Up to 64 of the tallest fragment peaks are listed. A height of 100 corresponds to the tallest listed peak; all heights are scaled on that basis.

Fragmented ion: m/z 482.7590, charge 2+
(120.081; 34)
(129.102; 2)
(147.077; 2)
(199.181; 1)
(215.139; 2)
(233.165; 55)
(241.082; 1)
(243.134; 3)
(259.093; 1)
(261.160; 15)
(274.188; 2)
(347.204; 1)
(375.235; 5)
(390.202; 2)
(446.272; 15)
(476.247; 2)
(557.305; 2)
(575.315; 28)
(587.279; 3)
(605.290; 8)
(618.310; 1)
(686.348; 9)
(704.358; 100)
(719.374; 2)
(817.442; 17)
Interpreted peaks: 274.188 = y2 +RV, 375.235 = y3 +T, 446.272 = y4 +A, 575.315 = y5 +E, 704.358 = y6 +E, 817.442 = y7 +L, 261.160 = b2 +FL, 390.202 = b3 +E, 557.305 = y5-H2O, 686.348 = y6-H2O, 233.165 = a2, 215.139 = internal-LE-CO, 241.082 = internal-EE-H2O, 243.134 = internal-LE, 259.093 = internal-EE, 120.081 = imm. F
Assignment: FLEEATRV - 0.99
Modifications: none; Elemental formula: C43H69N11O14; Monoisotopic mass: 963.5025 Da; Error: +0.9 ppm; Matched intensity: 93%; Bond coverage: 6 of 7; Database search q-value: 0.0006; Source protein: Carbamoyl-phosphate synthase [ammonia], mitochondrial (CPS1, P31327); Protein positions: 1151-1158; Organism: Homo sapiens

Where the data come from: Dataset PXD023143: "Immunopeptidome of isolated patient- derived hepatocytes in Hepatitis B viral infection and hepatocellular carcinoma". The biological material was derived from Homo sapiens. The peptides were analyzed without enzymatic digestion. Instrument: Orbitrap Fusion Lumos (fragmentation by HCD).